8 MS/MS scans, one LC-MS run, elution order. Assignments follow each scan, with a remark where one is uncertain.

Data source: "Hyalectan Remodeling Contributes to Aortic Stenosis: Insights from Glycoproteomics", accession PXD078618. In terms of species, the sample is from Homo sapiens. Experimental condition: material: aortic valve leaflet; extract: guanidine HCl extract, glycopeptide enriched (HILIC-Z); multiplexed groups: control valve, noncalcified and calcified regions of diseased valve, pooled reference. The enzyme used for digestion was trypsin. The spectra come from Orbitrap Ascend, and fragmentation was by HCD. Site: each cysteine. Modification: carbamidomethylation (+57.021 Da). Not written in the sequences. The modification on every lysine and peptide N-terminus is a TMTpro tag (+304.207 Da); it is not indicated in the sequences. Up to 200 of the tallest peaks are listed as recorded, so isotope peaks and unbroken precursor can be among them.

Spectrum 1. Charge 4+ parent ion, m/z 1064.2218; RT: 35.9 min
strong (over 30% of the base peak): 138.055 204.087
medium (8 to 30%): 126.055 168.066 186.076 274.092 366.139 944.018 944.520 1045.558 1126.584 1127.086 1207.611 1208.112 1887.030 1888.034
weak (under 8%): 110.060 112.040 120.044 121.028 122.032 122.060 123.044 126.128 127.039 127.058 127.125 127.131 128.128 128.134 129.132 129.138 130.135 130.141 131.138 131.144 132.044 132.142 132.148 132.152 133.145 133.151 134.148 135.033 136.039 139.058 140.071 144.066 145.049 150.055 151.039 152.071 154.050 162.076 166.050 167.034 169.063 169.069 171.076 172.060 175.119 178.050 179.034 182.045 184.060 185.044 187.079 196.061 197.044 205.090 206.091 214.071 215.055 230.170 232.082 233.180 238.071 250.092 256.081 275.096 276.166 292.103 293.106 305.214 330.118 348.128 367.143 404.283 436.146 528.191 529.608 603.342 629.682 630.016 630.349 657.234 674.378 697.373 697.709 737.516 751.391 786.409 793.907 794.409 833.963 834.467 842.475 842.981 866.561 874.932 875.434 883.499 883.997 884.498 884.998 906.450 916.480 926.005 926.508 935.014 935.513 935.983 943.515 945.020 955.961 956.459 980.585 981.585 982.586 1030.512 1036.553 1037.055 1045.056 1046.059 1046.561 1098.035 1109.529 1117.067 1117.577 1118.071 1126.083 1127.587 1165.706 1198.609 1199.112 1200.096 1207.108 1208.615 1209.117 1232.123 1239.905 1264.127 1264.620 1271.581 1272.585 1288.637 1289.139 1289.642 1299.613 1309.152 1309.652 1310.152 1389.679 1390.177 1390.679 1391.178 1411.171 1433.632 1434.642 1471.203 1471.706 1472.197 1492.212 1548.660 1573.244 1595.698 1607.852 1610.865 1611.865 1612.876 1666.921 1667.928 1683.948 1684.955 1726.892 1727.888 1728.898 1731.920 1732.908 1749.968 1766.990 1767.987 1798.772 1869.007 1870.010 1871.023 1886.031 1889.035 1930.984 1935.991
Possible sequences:
1) KEDALN[Glycan:HexNAc5Hex6NeuAc2]ETR, probable
Theoretical neutral mass: 4252.8495 Da | From protein: Clusterin (CLU, P10909) | Residues: 81-89 | Protein's organism: Homo sapiens
Interpreted peaks:
mz,ion
138.055,HexNAc fragment
204.087,HexNAc
168.066,HexNAc-2H2O
274.092,NeuAc-H2O
366.139,HexHexNAc
944.018,Y1^2
186.076,HexNAc-H2O
1887.030,Y1
1207.611,Y4^2
1126.584,Y3^2
1127.086,Y3^2 iso1
1208.112,Y4^2 iso1
1045.558,Y2^2
944.520,Y1^2 iso1
1888.034,Y1 iso1
1046.059,Y2^2 iso1
292.103,NeuAc
144.066,HexNAc fragment
139.058,HexNAc fragment iso1
1127.587,Y3^2 iso2
1208.615,Y4^2 iso2
132.148,reporter
131.144,reporter
128.134,reporter
205.090,HexNAc iso1
1288.637,Y5^2
1289.139,Y5^2 iso1
367.143,HexHexNAc iso1
126.128,reporter
129.138,reporter
1889.035,Y1 iso2
981.585,b3
945.020,Y1^2 iso2
127.131,reporter
130.141,reporter
275.096,NeuAc-H2O iso1
1046.561,Y2^2 iso2
132.142,reporter
169.069,HexNAc-2H2O iso1
131.138,reporter
133.151,reporter
187.079,HexNAc-H2O iso1
134.148,reporter
1289.642,Y5^2 iso2
1683.948,Y0
128.128,reporter
276.166,y2
129.132,reporter
130.135,reporter
133.145,reporter
982.586,b3 iso1
127.125,reporter
1684.955,Y0 iso1
293.106,NeuAc iso1
305.214,whole tag
1209.117,Y4^2 iso3
132.152,reporter
206.091,HexNAc iso2

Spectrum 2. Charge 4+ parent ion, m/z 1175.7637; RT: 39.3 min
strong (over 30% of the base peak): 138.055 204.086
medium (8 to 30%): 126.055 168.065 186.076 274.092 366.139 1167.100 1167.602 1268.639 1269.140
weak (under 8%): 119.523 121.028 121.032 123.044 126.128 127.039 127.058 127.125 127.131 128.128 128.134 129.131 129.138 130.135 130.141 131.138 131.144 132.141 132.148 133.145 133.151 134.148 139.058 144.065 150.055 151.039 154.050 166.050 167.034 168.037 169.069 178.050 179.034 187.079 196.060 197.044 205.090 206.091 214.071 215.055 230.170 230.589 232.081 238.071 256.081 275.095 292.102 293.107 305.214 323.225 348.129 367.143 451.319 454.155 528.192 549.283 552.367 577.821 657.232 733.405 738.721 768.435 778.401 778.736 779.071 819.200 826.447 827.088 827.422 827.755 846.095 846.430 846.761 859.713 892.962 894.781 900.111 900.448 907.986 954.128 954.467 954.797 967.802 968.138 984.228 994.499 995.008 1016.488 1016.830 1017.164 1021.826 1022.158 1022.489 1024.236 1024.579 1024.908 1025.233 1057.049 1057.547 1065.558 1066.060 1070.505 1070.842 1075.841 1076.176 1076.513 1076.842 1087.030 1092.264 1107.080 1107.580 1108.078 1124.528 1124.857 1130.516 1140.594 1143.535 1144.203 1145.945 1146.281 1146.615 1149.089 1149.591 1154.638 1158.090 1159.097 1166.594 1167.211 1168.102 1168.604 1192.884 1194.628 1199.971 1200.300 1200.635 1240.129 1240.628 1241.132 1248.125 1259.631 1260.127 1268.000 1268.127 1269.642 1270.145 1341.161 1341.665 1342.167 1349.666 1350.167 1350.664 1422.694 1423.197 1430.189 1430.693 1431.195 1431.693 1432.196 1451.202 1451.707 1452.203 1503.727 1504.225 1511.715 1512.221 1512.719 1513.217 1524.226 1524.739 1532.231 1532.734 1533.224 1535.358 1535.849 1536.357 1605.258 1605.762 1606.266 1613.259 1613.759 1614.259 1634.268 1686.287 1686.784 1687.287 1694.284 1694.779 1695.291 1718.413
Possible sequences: no confident match

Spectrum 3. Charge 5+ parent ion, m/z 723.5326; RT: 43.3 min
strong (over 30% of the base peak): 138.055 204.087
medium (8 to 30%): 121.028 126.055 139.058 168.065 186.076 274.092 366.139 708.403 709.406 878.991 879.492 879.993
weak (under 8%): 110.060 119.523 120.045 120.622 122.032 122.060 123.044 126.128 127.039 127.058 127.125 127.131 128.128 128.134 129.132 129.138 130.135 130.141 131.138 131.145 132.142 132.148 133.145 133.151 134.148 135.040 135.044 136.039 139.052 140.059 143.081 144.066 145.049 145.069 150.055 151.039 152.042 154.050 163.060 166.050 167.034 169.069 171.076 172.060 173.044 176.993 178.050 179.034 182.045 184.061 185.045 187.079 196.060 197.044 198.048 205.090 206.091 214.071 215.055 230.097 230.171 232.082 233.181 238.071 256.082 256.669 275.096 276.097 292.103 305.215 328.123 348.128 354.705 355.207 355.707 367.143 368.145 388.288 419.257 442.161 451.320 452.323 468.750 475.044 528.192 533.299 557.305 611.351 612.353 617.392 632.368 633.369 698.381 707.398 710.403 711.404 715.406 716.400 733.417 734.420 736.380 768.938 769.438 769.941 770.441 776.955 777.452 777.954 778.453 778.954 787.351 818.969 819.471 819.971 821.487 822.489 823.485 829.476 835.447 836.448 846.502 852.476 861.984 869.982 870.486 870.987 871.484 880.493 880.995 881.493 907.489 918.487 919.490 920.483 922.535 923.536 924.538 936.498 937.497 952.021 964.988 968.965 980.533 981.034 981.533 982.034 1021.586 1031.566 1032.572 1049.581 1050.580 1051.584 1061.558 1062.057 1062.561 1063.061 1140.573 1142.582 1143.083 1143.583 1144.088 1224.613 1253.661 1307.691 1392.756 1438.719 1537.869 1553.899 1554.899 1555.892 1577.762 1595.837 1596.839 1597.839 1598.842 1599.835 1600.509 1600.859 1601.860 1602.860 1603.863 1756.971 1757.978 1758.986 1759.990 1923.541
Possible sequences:
1) GGNVTLPCK with an N-glycan of about 2060 Da, composition not settled, probable
Interpreted peaks:
mz,ion
138.055,HexNAc fragment
204.087,HexNAc
168.065,HexNAc-2H2O
879.492,Y1^2 iso1
366.139,HexHexNAc
878.991,Y1^2
879.993,Y1^2 iso2
708.403,y3
274.092,NeuAc-H2O
186.076,HexNAc-H2O
139.058,HexNAc fragment iso1
709.406,y3 iso1
880.493,Y1^2 iso3
144.066,HexNAc fragment
133.151,reporter
205.090,HexNAc iso1
133.145,reporter
354.705,y3^2
367.143,HexHexNAc iso1
128.128,reporter
1757.978,Y1 iso1
129.132,reporter
710.403,y3 iso2
777.954,Y0^2 iso1
169.069,HexNAc-2H2O iso1
127.131,reporter
778.453,Y0^2 iso2
275.096,NeuAc-H2O iso1
292.103,NeuAc
451.320,y1
777.452,Y0^2
981.034,Y2^2 iso1
131.138,reporter
981.533,Y2^2 iso2
134.148,reporter
132.142,reporter
611.351,y2
1758.986,Y1 iso2
129.138,reporter
1756.971,Y1
355.207,y3^2 iso1
126.128,reporter
980.533,Y2^2
128.134,reporter
187.079,HexNAc-H2O iso1
130.135,reporter
846.502,b6
528.192,Hex2HexNAc
715.406,b5-18
127.125,reporter
821.487,y4
132.148,reporter
452.323,y1 iso1
305.215,whole tag
368.145,HexHexNAc iso2
130.141,reporter
822.489,y4 iso1
131.145,reporter
206.091,HexNAc iso2
1759.990,Y1 iso3
145.069,HexNAc fragment iso1
778.954,Y0^2 iso3
982.034,Y2^2 iso3
355.707,y3^2 iso2
276.097,NeuAc-H2O iso2
612.353,y2 iso1
823.485,y4 iso2
711.404,y3 iso3

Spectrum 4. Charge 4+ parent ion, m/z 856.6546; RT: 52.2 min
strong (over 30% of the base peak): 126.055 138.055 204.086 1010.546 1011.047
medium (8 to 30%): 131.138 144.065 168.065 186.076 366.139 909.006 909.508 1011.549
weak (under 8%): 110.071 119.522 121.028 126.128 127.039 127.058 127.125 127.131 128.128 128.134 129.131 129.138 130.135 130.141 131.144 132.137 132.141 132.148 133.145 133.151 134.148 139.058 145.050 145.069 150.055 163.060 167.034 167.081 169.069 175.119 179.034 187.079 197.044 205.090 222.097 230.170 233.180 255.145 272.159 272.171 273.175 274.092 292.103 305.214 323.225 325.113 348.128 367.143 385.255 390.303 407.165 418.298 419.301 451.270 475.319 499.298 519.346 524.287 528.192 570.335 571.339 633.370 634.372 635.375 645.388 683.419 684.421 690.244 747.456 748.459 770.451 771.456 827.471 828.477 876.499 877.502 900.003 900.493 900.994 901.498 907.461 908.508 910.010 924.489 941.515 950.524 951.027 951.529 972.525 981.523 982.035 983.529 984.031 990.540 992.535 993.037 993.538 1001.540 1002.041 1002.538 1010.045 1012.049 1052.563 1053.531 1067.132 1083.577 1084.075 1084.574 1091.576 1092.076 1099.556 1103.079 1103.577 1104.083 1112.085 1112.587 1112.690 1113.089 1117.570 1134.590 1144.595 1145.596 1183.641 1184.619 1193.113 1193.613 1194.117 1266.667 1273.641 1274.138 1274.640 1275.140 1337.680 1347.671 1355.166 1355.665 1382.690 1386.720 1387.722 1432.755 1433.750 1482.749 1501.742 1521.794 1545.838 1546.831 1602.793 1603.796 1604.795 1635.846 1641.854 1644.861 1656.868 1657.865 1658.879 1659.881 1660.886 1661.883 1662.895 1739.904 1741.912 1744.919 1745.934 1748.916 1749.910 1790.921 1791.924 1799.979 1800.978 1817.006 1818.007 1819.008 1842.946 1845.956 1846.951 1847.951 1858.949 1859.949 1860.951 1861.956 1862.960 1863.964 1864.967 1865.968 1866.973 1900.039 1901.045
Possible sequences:
1) ITDIEN[Glycan:HexNAc4Hex4Fuc1]GSLANIPR, probable
Theoretical neutral mass: 3422.5882 Da | From protein: Asporin (ASPN, Q9BXN1) | Residues: 277-290 | Protein's organism: Homo sapiens
Interpreted peaks:
mz,ion
138.055,HexNAc fragment
204.086,HexNAc
1010.546,Y1^2
1011.047,Y1^2 iso1
186.076,HexNAc-H2O
168.065,HexNAc-2H2O
144.065,HexNAc fragment
1011.549,Y1^2 iso2
131.138,reporter
909.006,Y0^2
909.508,Y0^2 iso1
366.139,HexHexNAc
1112.587,Y2^2 iso1
634.372,b3
128.128,reporter
1112.085,Y2^2
205.090,HexNAc iso1
130.135,reporter
139.058,HexNAc fragment iso1
272.171,y2
128.134,reporter
1193.613,Y3^2 iso1
134.148,reporter
418.298,b1
132.141,reporter
133.151,reporter
126.128,reporter
127.131,reporter
1274.640,Y4^2 iso1
129.138,reporter
1193.113,Y3^2
570.335,y5
130.141,reporter
131.144,reporter
827.471,y8
127.125,reporter
1274.138,Y4^2
133.145,reporter
129.131,reporter
747.456,b4
876.499,b5
1817.006,Y0
1818.007,Y0 iso1
1113.089,Y2^2 iso2
910.010,Y0^2 iso2
132.148,reporter
499.298,y4
187.079,HexNAc-H2O iso1
1084.075,Y1+Fuc^2 iso1
528.192,Hex2HexNAc
1194.117,Y3^2 iso2
169.069,HexNAc-2H2O iso1
305.214,whole tag
683.419,y6
635.375,b3 iso1
390.303,a1
1275.140,Y4^2 iso2
385.255,y3
1083.577,Y1+Fuc^2
175.119,y1
519.346,b2
255.145,y2-17
367.143,HexHexNAc iso1
828.477,y8 iso1
571.339,y5 iso1
877.502,b5 iso1
419.301,b1 iso1
748.459,b4 iso1
684.421,y6 iso1
145.069,HexNAc fragment iso1
1084.574,Y1+Fuc^2 iso2
1819.008,Y0 iso2
1012.049,Y1^2 iso3
272.159,internal SLA
273.175,y2 iso1
132.137,reporter

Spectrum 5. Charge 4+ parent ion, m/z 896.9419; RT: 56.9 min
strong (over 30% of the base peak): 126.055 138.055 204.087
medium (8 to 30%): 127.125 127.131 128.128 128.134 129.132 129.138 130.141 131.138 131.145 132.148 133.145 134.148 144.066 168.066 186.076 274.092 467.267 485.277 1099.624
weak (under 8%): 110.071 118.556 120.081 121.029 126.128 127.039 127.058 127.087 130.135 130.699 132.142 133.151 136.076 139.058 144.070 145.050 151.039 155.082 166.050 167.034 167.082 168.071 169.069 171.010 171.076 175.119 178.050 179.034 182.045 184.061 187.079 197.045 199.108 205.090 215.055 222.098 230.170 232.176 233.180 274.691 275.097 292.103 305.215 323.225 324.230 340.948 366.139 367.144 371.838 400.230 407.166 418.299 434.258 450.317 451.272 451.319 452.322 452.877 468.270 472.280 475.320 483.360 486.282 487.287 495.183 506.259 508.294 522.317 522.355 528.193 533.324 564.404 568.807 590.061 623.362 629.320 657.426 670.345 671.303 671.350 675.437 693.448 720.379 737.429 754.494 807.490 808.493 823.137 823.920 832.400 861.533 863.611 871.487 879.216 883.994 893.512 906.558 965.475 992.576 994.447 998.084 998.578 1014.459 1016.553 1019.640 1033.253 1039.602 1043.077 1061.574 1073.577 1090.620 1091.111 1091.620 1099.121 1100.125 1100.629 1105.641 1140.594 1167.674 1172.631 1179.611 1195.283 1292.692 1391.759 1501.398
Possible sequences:
1) EVN[Glycan:HexNAc4Hex3NeuAc1]DTLLVNELK, probable
Theoretical neutral mass: 3583.7259 Da | From protein: Periostin (POSTN, Q15063) | Residues: 597-608 | Protein's organism: Homo sapiens
Interpreted peaks:
mz,ion
138.055,HexNAc fragment
204.087,HexNAc
186.076,HexNAc-H2O
168.066,HexNAc-2H2O
1099.624,Y1^2
127.131,reporter
131.145,reporter
144.066,HexNAc fragment
127.125,reporter
134.148,reporter
128.134,reporter
131.138,reporter
132.148,reporter
133.145,reporter
274.092,NeuAc-H2O
130.141,reporter
128.128,reporter
129.132,reporter
129.138,reporter
130.135,reporter
126.128,reporter
366.139,HexHexNAc
1100.125,Y1^2 iso1
139.058,HexNAc fragment iso1
133.151,reporter
132.142,reporter
451.319,y1
564.404,y2
807.490,y4
205.090,HexNAc iso1
998.084,Y0^2
906.558,y5
292.103,NeuAc
305.215,whole tag
187.079,HexNAc-H2O iso1
998.578,Y0^2 iso1
693.448,y3
169.069,HexNAc-2H2O iso1
533.324,b2
434.258,b1
528.193,Hex2HexNAc
808.493,y4 iso1
275.097,NeuAc-H2O iso1
367.144,HexHexNAc iso1
1019.640,y6
452.322,y1 iso1
675.437,y3-18
1100.629,Y1^2 iso2

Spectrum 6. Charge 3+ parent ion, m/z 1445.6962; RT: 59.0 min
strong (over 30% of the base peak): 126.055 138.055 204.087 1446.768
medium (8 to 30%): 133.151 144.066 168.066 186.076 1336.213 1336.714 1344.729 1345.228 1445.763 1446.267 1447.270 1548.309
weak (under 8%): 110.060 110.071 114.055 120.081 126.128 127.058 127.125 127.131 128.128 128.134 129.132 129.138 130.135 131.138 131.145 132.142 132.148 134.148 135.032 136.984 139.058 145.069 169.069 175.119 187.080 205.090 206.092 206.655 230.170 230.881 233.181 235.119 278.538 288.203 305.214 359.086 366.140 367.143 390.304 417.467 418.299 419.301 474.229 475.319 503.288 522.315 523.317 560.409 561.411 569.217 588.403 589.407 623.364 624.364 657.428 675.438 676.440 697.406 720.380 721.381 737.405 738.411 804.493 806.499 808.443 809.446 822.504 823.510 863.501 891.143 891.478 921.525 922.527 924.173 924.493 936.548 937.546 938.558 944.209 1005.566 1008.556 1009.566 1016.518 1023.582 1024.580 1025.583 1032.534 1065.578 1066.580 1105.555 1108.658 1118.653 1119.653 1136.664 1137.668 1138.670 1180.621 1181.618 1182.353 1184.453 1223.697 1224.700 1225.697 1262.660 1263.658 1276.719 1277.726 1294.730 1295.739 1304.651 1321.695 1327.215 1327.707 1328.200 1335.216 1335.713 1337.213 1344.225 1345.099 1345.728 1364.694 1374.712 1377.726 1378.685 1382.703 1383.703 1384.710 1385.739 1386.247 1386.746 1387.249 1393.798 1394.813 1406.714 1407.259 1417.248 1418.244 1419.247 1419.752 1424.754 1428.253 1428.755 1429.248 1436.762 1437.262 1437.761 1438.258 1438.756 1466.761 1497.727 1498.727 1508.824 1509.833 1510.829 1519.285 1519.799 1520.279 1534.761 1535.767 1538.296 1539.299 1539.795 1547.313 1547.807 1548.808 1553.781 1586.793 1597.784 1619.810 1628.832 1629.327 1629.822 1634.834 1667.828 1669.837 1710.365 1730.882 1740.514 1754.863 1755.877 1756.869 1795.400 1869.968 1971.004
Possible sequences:
1) LGLSFNSISAVDNGSLANTPHLR with an N-glycan of about 1648 Da, composition not settled, probable
Interpreted peaks:
mz,ion
138.055,HexNAc fragment
204.087,HexNAc
186.076,HexNAc-H2O
168.066,HexNAc-2H2O
144.066,HexNAc fragment
1345.228,Y0^2 iso2
1344.729,Y0^2 iso1
133.151,reporter
139.058,HexNAc fragment iso1
418.299,b1
205.090,HexNAc iso1
126.128,reporter
128.128,reporter
522.315,y4
366.140,HexHexNAc
130.135,reporter
1345.728,Y0^2 iso3
1344.225,Y0^2
588.403,b3
1136.664,b8
175.119,y1
1023.582,b7
131.145,reporter
675.438,b4
127.131,reporter
132.148,reporter
808.443,y7
475.319,b2
134.148,reporter
1066.580,y10 iso1
623.364,y5
1065.578,y10
128.134,reporter
129.138,reporter
1137.668,b8 iso1
737.405,y6
1508.824,b12
132.142,reporter
169.069,HexNAc-2H2O iso1
523.317,y4 iso1
936.548,b6
187.080,HexNAc-H2O iso1
127.125,reporter
937.546,b6 iso1
1024.580,b7 iso1
129.132,reporter
1223.697,b9
1276.719,b10-18
809.446,y7 iso1
921.525,y8
822.504,b5
305.214,whole tag
589.407,b3 iso1
235.119,internal PH
1294.730,b10
288.203,y2
367.143,HexHexNAc iso1
804.493,b5-18
1005.566,b7-18
1393.798,b11
1008.556,y9
922.527,y8 iso1
676.440,b4 iso1
560.409,a3
1224.700,b9 iso1
624.364,y5 iso1
419.301,b1 iso1
1547.313,Y2^2
131.138,reporter
823.510,b5 iso1
1295.739,b10 iso1
1394.813,b11 iso1
390.304,a1
1138.670,b8 iso2
738.411,y6 iso1
1009.566,y9 iso1
1025.583,b7 iso2
145.069,HexNAc fragment iso1
1277.726,b10-18 iso1
561.411,a3 iso1
1225.697,b9 iso2
206.092,HexNAc iso2
938.558,b6 iso2

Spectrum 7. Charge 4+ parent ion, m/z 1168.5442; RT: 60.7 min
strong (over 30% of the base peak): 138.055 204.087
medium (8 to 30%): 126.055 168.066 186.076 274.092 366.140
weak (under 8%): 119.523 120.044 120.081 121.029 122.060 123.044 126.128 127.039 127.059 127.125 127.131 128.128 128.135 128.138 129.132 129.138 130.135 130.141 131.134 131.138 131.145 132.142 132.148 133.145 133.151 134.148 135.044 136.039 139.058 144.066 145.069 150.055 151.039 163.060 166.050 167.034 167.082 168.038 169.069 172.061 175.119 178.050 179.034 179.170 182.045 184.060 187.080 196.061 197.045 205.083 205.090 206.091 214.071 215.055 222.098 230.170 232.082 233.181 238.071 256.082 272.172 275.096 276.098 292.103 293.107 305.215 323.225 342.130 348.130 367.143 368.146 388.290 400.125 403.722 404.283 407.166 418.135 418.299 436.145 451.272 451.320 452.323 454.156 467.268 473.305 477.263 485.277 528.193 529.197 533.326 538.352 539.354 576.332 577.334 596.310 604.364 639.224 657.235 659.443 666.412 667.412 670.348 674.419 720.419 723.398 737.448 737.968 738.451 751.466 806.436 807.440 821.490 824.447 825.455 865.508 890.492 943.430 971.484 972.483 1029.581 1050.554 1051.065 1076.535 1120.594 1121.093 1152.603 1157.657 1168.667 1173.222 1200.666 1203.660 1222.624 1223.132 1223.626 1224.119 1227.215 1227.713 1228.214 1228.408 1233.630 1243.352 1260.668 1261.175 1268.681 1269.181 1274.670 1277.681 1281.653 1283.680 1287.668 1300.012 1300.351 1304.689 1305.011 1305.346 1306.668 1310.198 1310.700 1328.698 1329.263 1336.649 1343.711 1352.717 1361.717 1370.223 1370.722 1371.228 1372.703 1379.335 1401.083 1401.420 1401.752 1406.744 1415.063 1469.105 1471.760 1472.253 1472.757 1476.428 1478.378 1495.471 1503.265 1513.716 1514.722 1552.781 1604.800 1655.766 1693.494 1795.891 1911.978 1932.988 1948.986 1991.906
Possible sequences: no confident match

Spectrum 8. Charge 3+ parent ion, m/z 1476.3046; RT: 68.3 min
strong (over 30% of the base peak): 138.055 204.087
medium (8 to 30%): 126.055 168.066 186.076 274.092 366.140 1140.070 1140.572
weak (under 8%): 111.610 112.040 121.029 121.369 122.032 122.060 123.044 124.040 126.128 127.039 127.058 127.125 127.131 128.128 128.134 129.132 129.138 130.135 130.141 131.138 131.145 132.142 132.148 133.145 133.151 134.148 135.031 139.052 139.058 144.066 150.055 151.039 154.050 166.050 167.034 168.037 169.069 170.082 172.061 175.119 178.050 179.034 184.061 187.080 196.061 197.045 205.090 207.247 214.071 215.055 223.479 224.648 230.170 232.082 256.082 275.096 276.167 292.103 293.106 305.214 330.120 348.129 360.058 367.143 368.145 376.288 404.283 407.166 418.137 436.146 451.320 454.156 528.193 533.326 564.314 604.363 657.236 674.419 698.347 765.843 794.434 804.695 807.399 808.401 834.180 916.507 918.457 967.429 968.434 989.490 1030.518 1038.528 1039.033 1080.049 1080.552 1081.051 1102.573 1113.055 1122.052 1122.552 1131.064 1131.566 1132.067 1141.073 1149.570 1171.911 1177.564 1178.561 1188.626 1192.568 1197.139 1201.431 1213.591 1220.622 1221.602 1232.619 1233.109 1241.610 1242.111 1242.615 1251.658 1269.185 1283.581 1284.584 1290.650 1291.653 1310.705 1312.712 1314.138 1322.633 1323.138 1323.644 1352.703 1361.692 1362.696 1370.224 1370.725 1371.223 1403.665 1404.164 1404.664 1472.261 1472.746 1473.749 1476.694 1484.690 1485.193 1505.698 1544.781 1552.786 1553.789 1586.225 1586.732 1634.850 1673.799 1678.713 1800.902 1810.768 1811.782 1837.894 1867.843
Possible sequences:
1) VCQDCPLLAPLNDTR with an N-glycan of about 2351 Da, composition not settled, probable
Interpreted peaks:
mz,ion
138.055,HexNAc fragment
204.087,HexNAc
168.066,HexNAc-2H2O
274.092,NeuAc-H2O
366.140,HexHexNAc
186.076,HexNAc-H2O
1140.572,Y1^2 iso1
1140.070,Y1^2
128.128,reporter
144.066,HexNAc fragment
292.103,NeuAc
1242.111,Y2^2 iso1
139.058,HexNAc fragment iso1
131.138,reporter
1323.138,Y3^2 iso1
1241.610,Y2^2
1361.692,b9
807.399,b4
1404.164,Y4^2 iso1
276.167,y2
1141.073,Y1^2 iso2
205.090,HexNAc iso1
367.143,HexHexNAc iso1
1322.633,Y3^2
1290.650,b8
129.132,reporter
127.125,reporter
967.429,b5
126.128,reporter
131.145,reporter
275.096,NeuAc-H2O iso1
1362.696,b9 iso1
404.283,b1
130.135,reporter
169.069,HexNAc-2H2O iso1
1177.564,b7
128.134,reporter
133.151,reporter
1403.665,Y4^2
127.131,reporter
134.148,reporter
1038.528,Y0^2
129.138,reporter
133.145,reporter
1404.664,Y4^2 iso2
1039.033,Y0^2 iso1
1291.653,b8 iso1
1242.615,Y2^2 iso2
187.080,HexNAc-H2O iso1
528.193,Hex2HexNAc
132.142,reporter
130.141,reporter
1484.690,Y5^2
175.119,y1
808.401,b4 iso1
1323.644,Y3^2 iso2
1485.193,Y5^2 iso1
132.148,reporter
305.214,whole tag
1149.570,a7
293.106,NeuAc iso1
368.145,HexHexNAc iso2
1178.561,b7 iso1
968.434,b5 iso1